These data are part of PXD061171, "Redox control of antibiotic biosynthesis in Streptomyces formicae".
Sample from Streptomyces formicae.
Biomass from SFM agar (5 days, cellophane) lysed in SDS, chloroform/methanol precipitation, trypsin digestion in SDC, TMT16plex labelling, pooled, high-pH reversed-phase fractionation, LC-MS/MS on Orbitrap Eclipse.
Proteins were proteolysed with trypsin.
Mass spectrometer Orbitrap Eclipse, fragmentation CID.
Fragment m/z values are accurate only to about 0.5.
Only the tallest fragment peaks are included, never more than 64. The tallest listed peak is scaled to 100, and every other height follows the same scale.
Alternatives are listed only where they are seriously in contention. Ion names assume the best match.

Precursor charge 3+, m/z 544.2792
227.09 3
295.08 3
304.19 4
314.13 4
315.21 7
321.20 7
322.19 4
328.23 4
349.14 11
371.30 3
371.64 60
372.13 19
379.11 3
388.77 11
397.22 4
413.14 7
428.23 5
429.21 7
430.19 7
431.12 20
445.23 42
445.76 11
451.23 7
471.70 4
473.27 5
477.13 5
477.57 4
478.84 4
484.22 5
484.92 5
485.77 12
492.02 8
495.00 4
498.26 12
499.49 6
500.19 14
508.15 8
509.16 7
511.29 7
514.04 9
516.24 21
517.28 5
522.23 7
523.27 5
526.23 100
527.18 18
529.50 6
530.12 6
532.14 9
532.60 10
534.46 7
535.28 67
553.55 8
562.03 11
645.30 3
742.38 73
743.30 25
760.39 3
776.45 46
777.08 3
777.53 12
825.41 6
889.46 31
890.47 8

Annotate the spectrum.
304.19 → y2
516.24 → y4
645.30 → y5
742.38 → y6
371.64 → y6++
428.23 → y7++
485.77 → y8++
776.45 → b5
388.77 → b5++
889.46 → b6
445.23 → b6++
498.26 → y4-H2O
517.28 → y4 M+1
743.30 → y6 M+1
890.47 → b6 M+1

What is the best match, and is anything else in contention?
(+304.21)-LDAGDLPEPDER
Match confidence: 99%

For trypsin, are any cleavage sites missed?
Missed cleavages: none.